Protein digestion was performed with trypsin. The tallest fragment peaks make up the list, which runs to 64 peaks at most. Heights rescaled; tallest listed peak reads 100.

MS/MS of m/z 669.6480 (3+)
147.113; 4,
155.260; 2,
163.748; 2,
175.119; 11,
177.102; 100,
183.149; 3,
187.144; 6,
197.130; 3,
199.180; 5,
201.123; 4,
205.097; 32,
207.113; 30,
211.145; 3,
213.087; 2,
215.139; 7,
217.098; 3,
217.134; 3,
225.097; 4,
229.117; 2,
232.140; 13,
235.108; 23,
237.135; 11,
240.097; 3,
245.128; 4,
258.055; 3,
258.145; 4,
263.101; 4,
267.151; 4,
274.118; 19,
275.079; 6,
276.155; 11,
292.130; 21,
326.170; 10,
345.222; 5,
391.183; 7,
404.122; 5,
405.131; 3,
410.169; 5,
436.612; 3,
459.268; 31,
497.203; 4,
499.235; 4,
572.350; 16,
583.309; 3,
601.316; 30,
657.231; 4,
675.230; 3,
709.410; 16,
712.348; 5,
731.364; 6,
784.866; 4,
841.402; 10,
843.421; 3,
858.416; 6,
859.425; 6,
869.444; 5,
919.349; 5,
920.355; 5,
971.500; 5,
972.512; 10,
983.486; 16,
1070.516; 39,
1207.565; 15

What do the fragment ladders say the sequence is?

Neutral mass 2005.922 Da (precursor m/z 669.6480, 3+).

y-ion series, C-terminus onward, starting at 19.018 (water plus a proton):
y1 175.119: +156.101 = R
y2 232.140: +57.021 = G
y3 345.222: +113.082 = L/I
y4 459.268: +114.046 = N
y5 572.350: +113.082 = L/I
y6 709.410: +137.060 = H
y7 869.444: +160.034 = C(+57.02)
y8 983.486: +114.042 = N
y9 1070.516: +87.030 = S
y10 1207.565: +137.049 = H
From the final y ion to the full peptide (MH+): 799.36 = a stretch of undetermined residues

b series from the N-terminal end, starting value H+ (1.007):
b2 205.097: +204.090 = a gap, perhaps F + G
b3 292.130: +87.033 = S

Between the cleavages of b 292.130 and y 1207.565, by the precursor mass: 508.24 = a stretch of undetermined residues

That gives <204.090>S<508.24>HSNC[+57.0215]HLNLGR; these steps do not settle the rest. I and L are not distinguished.

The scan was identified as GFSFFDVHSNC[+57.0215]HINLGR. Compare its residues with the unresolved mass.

Gap 204.090 -> GF (204.090)
Gap 508.24 -> FFDV (508.232)
Whole peptide: calculated 2005.922 Da, measured 2005.922.

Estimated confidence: very high
Peaks accounted for: 177.10 [a2]; 1070.52 [y9]; 205.10 [b2]; 459.27 [y4]; 207.11 [int. FS-CO]; 235.11 [int. FS]; 292.13 [b3]; 274.12 [b3-H2O]; 572.35 [y5]; 983.49 [y8]; 709.41 [y6]; 1207.57 [y10]; 232.14 [y2]; 175.12 [y1]; 237.14 [int. VH]; 858.42 [y14++]; 410.17 [int. FFD]; 869.44 [y7]; 345.22 [y3]; 784.87 [y13++]; 225.10 [int. HS]; 263.10 [int. FD]; 497.20 [int. SFFD]; 217.10 [int. FS-H2O]
Probable co-eluting peptide: C[+57.0215]NEPSSPFLIQEPLDEK, 3+, precursor 668.32. Ions: 147.11 [y1]; 275.08 [b2]; 276.16 [y2]; 391.18 [y3]; 404.12 [b3]; 601.32 [y5]; 971.50 [y8]